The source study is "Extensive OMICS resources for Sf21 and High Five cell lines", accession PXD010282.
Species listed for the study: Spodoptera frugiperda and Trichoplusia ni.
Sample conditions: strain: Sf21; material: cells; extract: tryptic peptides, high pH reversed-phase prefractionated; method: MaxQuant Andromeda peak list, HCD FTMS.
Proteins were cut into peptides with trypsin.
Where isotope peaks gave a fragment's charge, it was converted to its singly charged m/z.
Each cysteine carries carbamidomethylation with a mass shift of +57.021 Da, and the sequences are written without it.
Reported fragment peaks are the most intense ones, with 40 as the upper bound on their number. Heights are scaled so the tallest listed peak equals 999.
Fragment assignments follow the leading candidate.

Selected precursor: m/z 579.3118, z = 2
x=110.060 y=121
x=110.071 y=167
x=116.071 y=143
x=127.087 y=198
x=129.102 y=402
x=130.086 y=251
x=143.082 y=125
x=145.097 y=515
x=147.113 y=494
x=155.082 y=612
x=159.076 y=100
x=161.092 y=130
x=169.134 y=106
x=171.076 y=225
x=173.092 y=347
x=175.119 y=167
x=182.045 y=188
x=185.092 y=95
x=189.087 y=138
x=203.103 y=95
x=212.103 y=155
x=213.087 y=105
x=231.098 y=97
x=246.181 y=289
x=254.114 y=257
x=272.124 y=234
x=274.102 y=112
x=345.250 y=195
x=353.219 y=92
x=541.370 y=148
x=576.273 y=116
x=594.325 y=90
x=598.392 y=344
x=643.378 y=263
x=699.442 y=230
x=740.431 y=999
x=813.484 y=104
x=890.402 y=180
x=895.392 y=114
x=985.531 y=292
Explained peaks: y1 = 147.113, y2 = 246.181, y3 = 345.250, y5 = 541.370, y6 = 598.392, y7 = 699.442, y8 = 813.484, y10 = 985.531, b2 = 173.092, y1-H2O = 129.102, y1-NH3 = 130.086, b2-H2O = 155.082, b3-H2O = 212.103, a2 = 145.097, TG internal = 159.076, TGD internal = 274.102, GPVV internal = 353.219
Candidate: ATGDNTGPVVVK, probability 99%
PTMs: none
Monoisotopic mass: 1156.6088 Da
Share of listed intensity explained: 52%
Protein: CDGSH iron-sulfur domain-containing protein 2 homologue (LOC118268411, A0A2H1VQV6)
Protein positions: 116-127
Measured neutral mass: 1156.609 Da
Order not shown by the fragments: A1-T2, G3-D4, P8-V9